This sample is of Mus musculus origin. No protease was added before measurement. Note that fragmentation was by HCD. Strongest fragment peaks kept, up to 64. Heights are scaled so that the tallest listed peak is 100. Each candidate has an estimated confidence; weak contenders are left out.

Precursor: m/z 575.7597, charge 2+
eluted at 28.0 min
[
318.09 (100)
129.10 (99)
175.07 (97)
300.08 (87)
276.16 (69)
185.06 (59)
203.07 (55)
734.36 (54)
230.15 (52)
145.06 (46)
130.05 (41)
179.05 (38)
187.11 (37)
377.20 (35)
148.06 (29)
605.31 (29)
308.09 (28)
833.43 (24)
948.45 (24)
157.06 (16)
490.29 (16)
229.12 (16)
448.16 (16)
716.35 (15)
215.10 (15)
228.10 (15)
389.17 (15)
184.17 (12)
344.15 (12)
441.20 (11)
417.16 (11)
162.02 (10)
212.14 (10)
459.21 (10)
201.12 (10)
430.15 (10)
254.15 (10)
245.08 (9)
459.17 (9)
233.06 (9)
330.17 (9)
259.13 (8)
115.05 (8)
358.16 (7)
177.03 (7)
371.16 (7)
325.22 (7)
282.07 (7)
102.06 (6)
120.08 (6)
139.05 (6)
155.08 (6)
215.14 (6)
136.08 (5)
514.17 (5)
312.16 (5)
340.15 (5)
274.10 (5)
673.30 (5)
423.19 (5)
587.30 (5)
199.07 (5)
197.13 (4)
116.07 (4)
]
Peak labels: 148.06 = y1 | 276.16 = y2 | 377.20 = y3 | 490.29 = y4 | 605.31 = y5 | 734.36 = y6 | 833.43 = y7 | 948.45 = y8 | 203.07 = b2 | 318.09 = b3 | 417.16 = b4 | 130.05 = y1-18 | 259.13 = y2-17 | 587.30 = y5-18 | 716.35 = y6-18 | 185.06 = b2-18 | 300.08 = b3-18 | 175.07 = a2 | 389.17 = a4 | 187.11 = internal-DV-28 | 197.13 = internal-LT-18 | 201.12 = internal-VE-28 | 212.14 = internal-TK-18 | 215.10 = internal-DV | 215.14 = internal-LT | 229.12 = internal-VE | 230.15 = internal-TK | 245.08 = internal-ED | 312.16 = internal-DLT-18 | 330.17 = internal-DLT | 340.15 = internal-EDL-18 | 344.15 = internal-DVE | 358.16 = internal-EDL | 459.17 = internal-DVED | 459.21 = internal-EDLT | 102.06 = imm(E)
Likeliest peptide: DSDVEDLTKE
Probability correct: 0.99
Alternative assignments: none found
Modifications: none
Explained intensity: 71%
Protein match: Legumain (Lgmn, O89017)
Residues: 242-251
Precursor neutral mass: 1149.505 Da
Order not shown by the fragments: D1-S2